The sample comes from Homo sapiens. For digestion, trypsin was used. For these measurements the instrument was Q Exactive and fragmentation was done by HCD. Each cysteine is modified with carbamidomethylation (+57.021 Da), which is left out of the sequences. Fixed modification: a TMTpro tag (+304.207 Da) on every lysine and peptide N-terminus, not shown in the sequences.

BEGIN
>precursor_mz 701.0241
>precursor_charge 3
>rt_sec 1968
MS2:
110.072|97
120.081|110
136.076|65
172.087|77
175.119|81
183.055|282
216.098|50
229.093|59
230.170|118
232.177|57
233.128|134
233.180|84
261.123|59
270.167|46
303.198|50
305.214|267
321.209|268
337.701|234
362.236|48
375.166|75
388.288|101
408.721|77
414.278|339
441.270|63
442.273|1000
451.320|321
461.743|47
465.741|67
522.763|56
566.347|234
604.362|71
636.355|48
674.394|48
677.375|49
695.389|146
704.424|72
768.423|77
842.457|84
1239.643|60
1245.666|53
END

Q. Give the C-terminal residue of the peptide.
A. That is lysine (K).

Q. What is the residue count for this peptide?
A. Residue count: 12.

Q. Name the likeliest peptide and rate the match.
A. HPYNNNTNFEDK
Probability correct: 0.99

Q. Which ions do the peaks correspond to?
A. [(110.072, "imm H"), (120.081, "imm F"), (136.076, "imm Y"), (216.098, "int. NT"), (229.093, "int. NN"), (233.128, "int. PY-CO"), (261.123, "int. PY"), (270.167, "b2 2+"), (305.214, "cleaved tag"), (375.166, "int. PYN"), (408.721, "b4 2+"), (414.278, "a1"), (442.273, "b1"), (451.320, "y1"), (465.741, "b5 2+"), (522.763, "b6 2+"), (566.347, "y2"), (674.394, "a3"), (677.375, "y3-H2O"), (695.389, "y3"), (842.457, "y4")]

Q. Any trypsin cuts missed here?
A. No missed sites.

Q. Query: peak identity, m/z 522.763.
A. At m/z 522.763 the ion is b6 2+, which denotes the first 6 residues (HPYNNN), charge 2+.